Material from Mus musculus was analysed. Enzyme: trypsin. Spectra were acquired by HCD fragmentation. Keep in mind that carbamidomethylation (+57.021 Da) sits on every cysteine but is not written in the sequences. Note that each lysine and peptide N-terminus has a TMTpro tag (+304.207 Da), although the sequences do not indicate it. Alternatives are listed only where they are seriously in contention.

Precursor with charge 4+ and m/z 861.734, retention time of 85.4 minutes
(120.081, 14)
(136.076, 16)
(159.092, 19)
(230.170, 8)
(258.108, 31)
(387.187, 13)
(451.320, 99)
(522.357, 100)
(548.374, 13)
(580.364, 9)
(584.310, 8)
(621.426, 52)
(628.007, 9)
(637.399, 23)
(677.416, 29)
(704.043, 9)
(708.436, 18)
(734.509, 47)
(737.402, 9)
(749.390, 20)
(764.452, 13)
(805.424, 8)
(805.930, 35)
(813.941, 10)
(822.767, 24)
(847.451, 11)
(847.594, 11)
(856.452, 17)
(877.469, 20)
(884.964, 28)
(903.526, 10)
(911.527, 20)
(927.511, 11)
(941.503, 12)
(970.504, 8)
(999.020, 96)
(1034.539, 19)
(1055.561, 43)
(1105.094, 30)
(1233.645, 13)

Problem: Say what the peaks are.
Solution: 451.320 [y1], 522.357 [y2], 621.426 [y3], 734.509 [y4], 847.594 [y5], 911.527 [b5], 749.390 [b10++], 805.930 [b11++], 856.452 [b12++], 884.964 [b13++], 941.503 [b14++], 999.020 [b15++], 1055.561 [b16++], 1105.094 [b17++], 1233.645 [b19++], 847.451 [b12-H2O++], 258.108 [QE internal], 387.187 [TGLD internal]

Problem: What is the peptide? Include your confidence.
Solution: LQVEHPVTECITGLDLVQEMILVAK
Confidence: 99%

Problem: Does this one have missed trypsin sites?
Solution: No missed cleavages.

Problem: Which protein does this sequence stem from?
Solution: Propionyl-CoA carboxylase alpha chain, mitochondrial (Pcca, Q91ZA3), residues 350 to 374.

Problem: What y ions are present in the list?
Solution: y1, y2, y3, y4 and y5.

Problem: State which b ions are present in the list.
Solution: b5, b10, b11, b12, b13, b14, b15, b16, b17 and b19.